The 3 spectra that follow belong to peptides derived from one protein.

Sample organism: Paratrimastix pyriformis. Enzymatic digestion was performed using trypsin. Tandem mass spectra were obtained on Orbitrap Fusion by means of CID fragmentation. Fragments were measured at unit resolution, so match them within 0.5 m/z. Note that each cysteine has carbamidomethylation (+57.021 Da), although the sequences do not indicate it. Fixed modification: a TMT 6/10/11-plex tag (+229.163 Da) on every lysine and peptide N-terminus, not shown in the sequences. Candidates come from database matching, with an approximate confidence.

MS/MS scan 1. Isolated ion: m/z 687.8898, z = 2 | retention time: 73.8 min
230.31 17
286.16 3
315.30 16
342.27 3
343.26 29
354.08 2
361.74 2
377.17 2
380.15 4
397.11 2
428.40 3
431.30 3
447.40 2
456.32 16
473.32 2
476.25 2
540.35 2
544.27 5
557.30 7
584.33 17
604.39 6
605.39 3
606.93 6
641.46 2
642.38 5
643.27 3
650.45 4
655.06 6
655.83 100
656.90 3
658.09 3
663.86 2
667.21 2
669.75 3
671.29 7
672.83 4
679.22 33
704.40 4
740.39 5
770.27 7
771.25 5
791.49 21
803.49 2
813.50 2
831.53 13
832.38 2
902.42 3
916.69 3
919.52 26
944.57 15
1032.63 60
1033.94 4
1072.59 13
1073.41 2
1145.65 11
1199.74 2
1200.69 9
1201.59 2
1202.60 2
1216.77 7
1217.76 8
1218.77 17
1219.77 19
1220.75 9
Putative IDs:
* ILQSCIQQR	firm
Fragment ions:
y(2)-NH3: 286.16
a(1): 315.30
b(1): 343.26
a(2): 428.40
y(3): 431.30
b(2): 456.32
y(4): 544.27
b(3): 584.33
b(4): 671.29
prec-H2O++: 679.22
y(5): 704.40
y(6): 791.49
a(5): 803.49
b(5)-H2O: 813.50
b(5): 831.53
b(5) 13C: 832.38
y(7)-NH3: 902.42
y(7): 919.52
b(6): 944.57
y(8): 1032.63
b(7): 1072.59
b(7) 13C: 1073.41
b(8): 1200.69
b(8) 13C: 1201.59

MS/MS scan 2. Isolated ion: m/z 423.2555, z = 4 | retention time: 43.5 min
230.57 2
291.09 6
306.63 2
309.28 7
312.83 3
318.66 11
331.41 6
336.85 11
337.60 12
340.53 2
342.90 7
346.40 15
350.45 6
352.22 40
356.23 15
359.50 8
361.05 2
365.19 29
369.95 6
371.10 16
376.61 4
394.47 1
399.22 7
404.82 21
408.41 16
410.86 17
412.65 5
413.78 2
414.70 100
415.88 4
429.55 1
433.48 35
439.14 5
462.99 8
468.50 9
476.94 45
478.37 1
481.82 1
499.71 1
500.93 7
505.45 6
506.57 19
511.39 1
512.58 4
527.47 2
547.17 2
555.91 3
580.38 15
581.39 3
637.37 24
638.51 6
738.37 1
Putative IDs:
* KGGNHTGFGK	good
Fragment ions:
b(6)+++: 352.22
y(5)++: 369.95
b(7)+++: 371.10
b(4)++: 408.41
y(2): 433.48
b(5)++: 476.94
b(7)++: 555.91
y(3): 580.38
y(3) 13C: 581.39
y(4): 637.37
y(4) 13C: 638.51

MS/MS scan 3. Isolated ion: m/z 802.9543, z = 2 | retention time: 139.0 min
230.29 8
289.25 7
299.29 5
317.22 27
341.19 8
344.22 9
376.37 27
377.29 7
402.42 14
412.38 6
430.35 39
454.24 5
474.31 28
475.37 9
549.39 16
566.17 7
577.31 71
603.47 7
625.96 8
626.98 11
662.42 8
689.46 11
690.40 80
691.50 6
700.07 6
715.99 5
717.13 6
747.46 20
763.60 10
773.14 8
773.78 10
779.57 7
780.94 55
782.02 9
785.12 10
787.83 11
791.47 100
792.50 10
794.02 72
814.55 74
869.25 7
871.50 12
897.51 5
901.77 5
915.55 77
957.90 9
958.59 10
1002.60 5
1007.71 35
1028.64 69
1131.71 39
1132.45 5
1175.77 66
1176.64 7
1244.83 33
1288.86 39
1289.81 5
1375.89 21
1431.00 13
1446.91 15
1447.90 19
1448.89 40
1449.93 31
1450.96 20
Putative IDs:
* SLFLTPNELWR	firm
Fragment ions:
a(1): 289.25
b(1): 317.22
y(2)-NH3: 344.22
a(2): 402.42
b(2)-H2O: 412.38
b(2): 430.35
y(3): 474.31
y(3) 13C: 475.37
a(3): 549.39
b(3): 577.31
y(4): 603.47
a(4): 662.42
b(4): 690.40
b(4) 13C: 691.50
a(5): 763.60
b(5): 791.47
b(5) 13C: 792.50
prec-H2O++: 794.02
y(6): 814.55
y(7)-H2O: 897.51
y(7): 915.55
b(7): 1002.60
y(8): 1028.64
b(8): 1131.71
y(9): 1175.77
y(9) 13C: 1176.64
b(9): 1244.83
y(10): 1288.86
y(10) 13C: 1289.81
b(10): 1431.00

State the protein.
Ribosomal protein L19 (PAPYR_10548, A0ABQ8U7J0).